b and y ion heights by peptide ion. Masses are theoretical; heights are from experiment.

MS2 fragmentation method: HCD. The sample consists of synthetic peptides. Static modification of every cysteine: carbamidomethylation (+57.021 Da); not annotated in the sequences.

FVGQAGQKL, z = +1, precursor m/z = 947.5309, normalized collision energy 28
m/z:247.144 | abundance:120 | ann:b2
m/z:260.197 | abundance:220 | ann:y2
m/z:388.255 | abundance:120 | ann:y3
m/z:432.224 | abundance:220 | ann:b4
m/z:445.277 | abundance:540 | ann:y4
m/z:503.261 | abundance:400 | ann:b5
m/z:516.314 | abundance:560 | ann:y5
m/z:560.283 | abundance:190 | ann:b6
m/z:688.341 | abundance:470 | ann:b7
m/z:701.394 | abundance:1000 | ann:y7
m/z:800.462 | abundance:130 | ann:y8
m/z:816.436 | abundance:440 | ann:b8

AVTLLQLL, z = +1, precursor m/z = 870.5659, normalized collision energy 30
m/z:132.102 | abundance:184 | ann:y1
m/z:171.113 | abundance:224 | ann:b2
m/z:272.160 | abundance:934 | ann:b3
m/z:373.245 | abundance:184 | ann:y3
m/z:385.245 | abundance:1000 | ann:b4
m/z:498.329 | abundance:619 | ann:b5
m/z:626.387 | abundance:250 | ann:b6
m/z:739.471 | abundance:211 | ann:b7

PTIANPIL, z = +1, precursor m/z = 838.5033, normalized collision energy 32
m/z:199.108 | abundance:480 | ann:b2
m/z:245.186 | abundance:110 | ann:y2
m/z:312.192 | abundance:400 | ann:b3
m/z:342.239 | abundance:870 | ann:y3
m/z:383.229 | abundance:640 | ann:b4
m/z:456.282 | abundance:250 | ann:y4
m/z:497.272 | abundance:1000 | ann:b5
m/z:594.325 | abundance:340 | ann:b6
m/z:707.409 | abundance:210 | ann:b7

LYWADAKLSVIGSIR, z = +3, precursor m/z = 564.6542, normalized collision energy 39
m/z:175.119 | abundance:200 | ann:y1
m/z:277.155 | abundance:120 | ann:b2
m/z:288.203 | abundance:40 | ann:y2
m/z:375.235 | abundance:50 | ann:y3
m/z:432.257 | abundance:520 | ann:y4
m/z:463.234 | abundance:20 | ann:b3
m/z:486.814 | abundance:70 | ann:y9²⁺
m/z:522.332 | abundance:60 | ann:y10²⁺
m/z:534.271 | abundance:10 | ann:b4
m/z:545.341 | abundance:470 | ann:y5
m/z:579.846 | abundance:40 | ann:y11²⁺
m/z:615.364 | abundance:80 | ann:y12²⁺
m/z:644.409 | abundance:240 | ann:y6
m/z:708.404 | abundance:60 | ann:y13²⁺
m/z:731.441 | abundance:1000 | ann:y7
m/z:844.525 | abundance:950 | ann:y8
m/z:972.620 | abundance:230 | ann:y9
m/z:1043.657 | abundance:160 | ann:y10
m/z:1158.684 | abundance:130 | ann:y11
m/z:1229.721 | abundance:100 | ann:y12

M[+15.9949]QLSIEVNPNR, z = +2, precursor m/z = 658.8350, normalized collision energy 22
m/z:175.119 | abundance:29 | ann:y1
m/z:276.101 | abundance:686 | ann:b2
m/z:386.215 | abundance:314 | ann:y3
m/z:389.185 | abundance:529 | ann:b3
m/z:476.217 | abundance:186 | ann:b4
m/z:500.258 | abundance:357 | ann:y4
m/z:589.301 | abundance:100 | ann:b5
m/z:599.326 | abundance:200 | ann:y5
m/z:718.344 | abundance:129 | ann:b6
m/z:728.369 | abundance:514 | ann:y6
m/z:817.412 | abundance:100 | ann:b7
m/z:841.453 | abundance:271 | ann:y7
m/z:928.485 | abundance:1000 | ann:y8
m/z:931.455 | abundance:86 | ann:b8
m/z:1041.569 | abundance:628 | ann:y9

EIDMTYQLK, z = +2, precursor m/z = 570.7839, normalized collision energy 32
m/z:147.113 | abundance:170 | ann:y1
m/z:243.134 | abundance:180 | ann:b2
m/z:260.197 | abundance:280 | ann:y2
m/z:358.161 | abundance:60 | ann:b3
m/z:388.255 | abundance:200 | ann:y3
m/z:392.207 | abundance:20 | ann:y6²⁺
m/z:506.263 | abundance:40 | ann:y8²⁺
m/z:551.319 | abundance:520 | ann:y4
m/z:652.366 | abundance:910 | ann:y5
m/z:783.407 | abundance:350 | ann:y6
m/z:898.434 | abundance:1000 | ann:y7
m/z:1011.518 | abundance:20 | ann:y8

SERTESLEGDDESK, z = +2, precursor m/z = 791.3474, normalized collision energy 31
m/z:147.113 | abundance:310 | ann:y1
m/z:217.082 | abundance:70 | ann:b2
m/z:234.145 | abundance:1000 | ann:y2
m/z:363.187 | abundance:320 | ann:y3
m/z:373.183 | abundance:90 | ann:b3
m/z:466.720 | abundance:20 | ann:b8²⁺
m/z:474.231 | abundance:40 | ann:b4
m/z:478.214 | abundance:440 | ann:y4
m/z:593.241 | abundance:50 | ann:y5
m/z:603.273 | abundance:210 | ann:b5
m/z:610.257 | abundance:70 | ann:b11²⁺
m/z:650.263 | abundance:380 | ann:y6
m/z:683.310 | abundance:240 | ann:y12²⁺
m/z:690.305 | abundance:110 | ann:b6
m/z:718.295 | abundance:20 | ann:b13²⁺
m/z:747.831 | abundance:20 | ann:y13²⁺
m/z:779.305 | abundance:140 | ann:y7
m/z:803.389 | abundance:270 | ann:b7
m/z:892.389 | abundance:80 | ann:y8
m/z:932.432 | abundance:500 | ann:b8
m/z:979.421 | abundance:120 | ann:y9
m/z:989.453 | abundance:90 | ann:b9
m/z:1104.480 | abundance:470 | ann:b10
m/z:1108.464 | abundance:20 | ann:y10
m/z:1209.512 | abundance:90 | ann:y11
m/z:1219.507 | abundance:620 | ann:b11
m/z:1348.550 | abundance:620 | ann:b12
m/z:1435.582 | abundance:190 | ann:b13

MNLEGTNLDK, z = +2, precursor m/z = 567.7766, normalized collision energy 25
m/z:147.113 | abundance:60 | ann:y1
m/z:246.091 | abundance:1000 | ann:b2
m/z:262.140 | abundance:100 | ann:y2
m/z:359.175 | abundance:290 | ann:b3
m/z:375.224 | abundance:40 | ann:y3
m/z:445.235 | abundance:110 | ann:y8²⁺
m/z:488.217 | abundance:110 | ann:b4
m/z:489.267 | abundance:60 | ann:y4
m/z:502.256 | abundance:70 | ann:y9²⁺
m/z:545.239 | abundance:10 | ann:b5
m/z:590.314 | abundance:70 | ann:y5
m/z:647.336 | abundance:960 | ann:y6
m/z:776.378 | abundance:830 | ann:y7
m/z:873.413 | abundance:20 | ann:b8
m/z:889.463 | abundance:960 | ann:y8
m/z:988.440 | abundance:20 | ann:b9
m/z:1003.505 | abundance:370 | ann:y9

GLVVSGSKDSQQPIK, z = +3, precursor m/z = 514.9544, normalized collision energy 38
m/z:147.113 | abundance:520 | ann:y1
m/z:171.113 | abundance:740 | ann:b2
m/z:260.197 | abundance:210 | ann:y2
m/z:270.181 | abundance:410 | ann:b3
m/z:357.250 | abundance:1000 | ann:y3
m/z:472.264 | abundance:120 | ann:y8²⁺
m/z:485.308 | abundance:50 | ann:y4
m/z:515.780 | abundance:120 | ann:y9²⁺
m/z:544.291 | abundance:200 | ann:y10²⁺
m/z:587.807 | abundance:850 | ann:y11²⁺
m/z:637.341 | abundance:340 | ann:y12²⁺
m/z:686.875 | abundance:80 | ann:y13²⁺
m/z:700.399 | abundance:310 | ann:y6
m/z:728.430 | abundance:60 | ann:b8
m/z:815.426 | abundance:620 | ann:y7
m/z:943.521 | abundance:150 | ann:y8
m/z:1030.553 | abundance:80 | ann:y9
m/z:1087.574 | abundance:140 | ann:y10
m/z:1174.606 | abundance:280 | ann:y11

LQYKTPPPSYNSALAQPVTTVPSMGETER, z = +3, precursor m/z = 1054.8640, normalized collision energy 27
m/z:175.119 | abundance:45 | ann:y1
m/z:242.150 | abundance:136 | ann:b2
m/z:405.213 | abundance:106 | ann:b3
m/z:453.703 | abundance:45 | ann:y8²⁺
m/z:533.308 | abundance:45 | ann:b4
m/z:634.356 | abundance:167 | ann:b5
m/z:688.846 | abundance:45 | ann:b12²⁺
m/z:702.345 | abundance:167 | ann:y13²⁺
m/z:724.364 | abundance:106 | ann:b13²⁺
m/z:731.409 | abundance:45 | ann:b6
m/z:766.375 | abundance:45 | ann:y14²⁺
m/z:780.906 | abundance:151 | ann:b14²⁺
m/z:816.425 | abundance:182 | ann:b15²⁺
m/z:880.454 | abundance:212 | ann:b16²⁺
m/z:906.399 | abundance:1000 | ann:y8
m/z:978.515 | abundance:45 | ann:b18²⁺
m/z:1005.467 | abundance:121 | ann:y9
m/z:1012.546 | abundance:45 | ann:b9
m/z:1106.515 | abundance:136 | ann:y10
m/z:1207.562 | abundance:212 | ann:y11
m/z:1265.118 | abundance:61 | ann:y24²⁺
m/z:1403.683 | abundance:1000 | ann:y13
m/z:1447.722 | abundance:61 | ann:b13
m/z:1531.742 | abundance:106 | ann:y14
m/z:1602.779 | abundance:45 | ann:y15
m/z:1631.843 | abundance:61 | ann:b15
m/z:1759.901 | abundance:106 | ann:b16